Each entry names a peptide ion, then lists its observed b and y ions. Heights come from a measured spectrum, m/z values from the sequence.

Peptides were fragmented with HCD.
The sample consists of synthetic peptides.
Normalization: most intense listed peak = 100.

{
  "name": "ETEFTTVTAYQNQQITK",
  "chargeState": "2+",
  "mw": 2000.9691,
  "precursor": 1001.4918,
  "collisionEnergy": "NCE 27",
  "MZ": [147.1128, 231.0975, 248.1605, 360.1401, 361.2445, 489.3031, 507.2086, 608.2562, 617.3617, 709.3039, 731.4046, 808.3723, 859.4632, 909.4200, 980.4571, 1022.5266, 1093.5636, 1194.6113, 1293.6797, 1394.7274, 1495.7751, 1642.8435],
  "int": [3, 6, 12, 14, 6, 7, 4, 6, 4, 4, 14, 3, 18, 2, 1, 44, 36, 100, 28, 29, 20, 5],
  "assignment": ["y1", "b2", "y2", "b3", "y3", "y4", "b4", "b5", "y5", "b6", "y6", "b7", "y7", "b8", "b9", "y8", "y9", "y10", "y11", "y12", "y13", "y14"]
}

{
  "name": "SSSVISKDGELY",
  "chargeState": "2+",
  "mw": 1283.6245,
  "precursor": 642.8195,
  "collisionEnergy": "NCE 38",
  "MZ": [175.0713, 182.0812, 262.1034, 295.1652, 361.1718, 474.2558, 561.2878, 724.3512, 804.4098, 811.3832, 861.4312, 924.4673, 990.4738],
  "int": [46, 100, 33, 35, 35, 10, 4, 35, 10, 75, 8, 54, 27],
  "assignment": ["b2", "y1", "b3", "y2", "b4", "b5", "b6", "y6", "b8", "y7", "b9", "y8", "b10"]
}

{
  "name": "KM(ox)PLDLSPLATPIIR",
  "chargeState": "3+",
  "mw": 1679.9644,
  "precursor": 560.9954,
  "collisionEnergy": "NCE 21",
  "MZ": [175.1190, 249.6736, 276.1376, 300.1974, 357.6964, 401.2124, 440.7844, 449.7388, 484.3004, 498.3398, 506.2808, 541.7994, 592.3232, 599.3875, 601.3014, 670.4246, 714.3855, 801.4175, 880.5615, 1011.5543, 1082.5914],
  "int": [1, 7, 2, 5, 3, 12, 100, 10, 6, 32, 11, 11, 7, 29, 5, 35, 13, 49, 18, 3, 1],
  "assignment": ["y1", "y4^2+", "b2", "y5^2+", "b6^2+", "b7^2+", "y8^2+", "b8^2+", "y9^2+", "y4", "b9^2+", "b10^2+", "b11^2+", "y5", "b5", "y6", "b6", "b7", "y8", "b9", "b10"]
}

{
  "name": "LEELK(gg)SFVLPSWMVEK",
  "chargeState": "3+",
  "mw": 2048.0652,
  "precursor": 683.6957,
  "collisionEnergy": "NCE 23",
  "MZ": [147.1128, 243.1339, 276.1554, 372.1765, 375.2238, 438.7178, 481.2531, 485.2606, 495.2599, 506.2643, 530.7873, 587.3293, 635.8557, 692.3436, 727.3985, 779.3756, 782.9133, 814.4305, 839.4553, 876.4284, 903.9766, 961.4989, 968.4979, 989.5125, 1060.5674, 1088.5809, 1173.6514],
  "int": [2, 10, 1, 6, 1, 44, 3, 6, 14, 2, 15, 17, 1, 2, 5, 5, 4, 3, 5, 100, 12, 5, 4, 14, 24, 5, 15],
  "assignment": ["y1", "b2", "y2", "b3", "y3", "y7^2+", "b7^2+", "b4", "y8^2+", "y4", "b8^2+", "b9^2+", "b10^2+", "y5", "b5", "y6", "y12^2+", "b6", "y13^2+", "y7", "y14^2+", "b7", "y15^2+", "y8", "b8", "y9", "b9"]
}